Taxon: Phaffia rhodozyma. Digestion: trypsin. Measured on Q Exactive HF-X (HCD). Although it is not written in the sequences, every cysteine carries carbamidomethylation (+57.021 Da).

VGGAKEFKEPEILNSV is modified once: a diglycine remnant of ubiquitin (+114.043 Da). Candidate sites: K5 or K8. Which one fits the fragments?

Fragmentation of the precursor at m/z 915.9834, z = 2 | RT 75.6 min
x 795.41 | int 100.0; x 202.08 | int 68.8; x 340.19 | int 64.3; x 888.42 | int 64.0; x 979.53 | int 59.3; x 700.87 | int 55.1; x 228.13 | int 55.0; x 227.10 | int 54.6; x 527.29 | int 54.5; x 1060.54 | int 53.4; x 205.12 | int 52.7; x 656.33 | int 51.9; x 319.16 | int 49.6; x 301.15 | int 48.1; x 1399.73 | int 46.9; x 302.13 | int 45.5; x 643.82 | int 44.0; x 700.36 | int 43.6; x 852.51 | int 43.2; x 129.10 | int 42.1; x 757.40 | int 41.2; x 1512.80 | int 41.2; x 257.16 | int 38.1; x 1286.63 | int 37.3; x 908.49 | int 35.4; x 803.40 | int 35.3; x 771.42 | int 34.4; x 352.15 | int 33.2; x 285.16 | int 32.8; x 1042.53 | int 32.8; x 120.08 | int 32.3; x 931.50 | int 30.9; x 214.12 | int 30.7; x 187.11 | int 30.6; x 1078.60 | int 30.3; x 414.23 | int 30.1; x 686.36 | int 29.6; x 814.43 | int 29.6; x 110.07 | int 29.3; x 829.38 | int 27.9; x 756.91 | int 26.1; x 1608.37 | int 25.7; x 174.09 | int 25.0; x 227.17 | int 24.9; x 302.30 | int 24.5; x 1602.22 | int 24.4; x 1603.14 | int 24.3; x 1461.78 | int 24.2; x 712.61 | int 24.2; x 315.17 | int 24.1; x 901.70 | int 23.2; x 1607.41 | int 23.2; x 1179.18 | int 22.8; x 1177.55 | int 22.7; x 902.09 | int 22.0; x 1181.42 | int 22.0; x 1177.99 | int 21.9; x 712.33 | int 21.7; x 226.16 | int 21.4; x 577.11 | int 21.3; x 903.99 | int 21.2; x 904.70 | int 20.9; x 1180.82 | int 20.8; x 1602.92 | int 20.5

The modification is placed on K5, which gives VGGAK[+114.0429]EFKEPEILNSV. On the basis of b5 at 527.29, b6 at 656.33 and b7 at 803.40, the site that fits is K5, not K8.

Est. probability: 90%
Alternative assignments: VGGAKEFK[+114.0429]EPEILNSV, probability 5%
Ions assigned, taking the likeliest candidate: 120.08 [immonium F]; 129.10 [a2]; 174.09 [int(NS-CO)]; 187.11 [y2-H2O]; 202.08 [int(NS)]; 205.12 [y2]; 214.12 [b3]; 227.10 [int(EP)]; 227.17 [int(IL)]; 228.13 [int(LN)]; 257.16 [a4]; 285.16 [b4]; 301.15 [y3-H2O]; 302.13 [y3-NH3]; 315.17 [int(LNS)]; 319.16 [y3]; 340.19 [int(PEI)]; 414.23 [y4-H2O]; 527.29 [b5]; 643.82 [b11++]; 656.33 [b6]; 700.36 [b12++]; 700.87 [b12++ M+1]; 756.91 [b13++]; 757.40 [b13++ M+1]; 771.42 [y7]; 803.40 [b7]; 931.50 [b8]; 1042.53 [b9-H2O]; 1060.54 [b9]; 1286.63 [b11]; 1399.73 [b12]; 1512.80 [b13]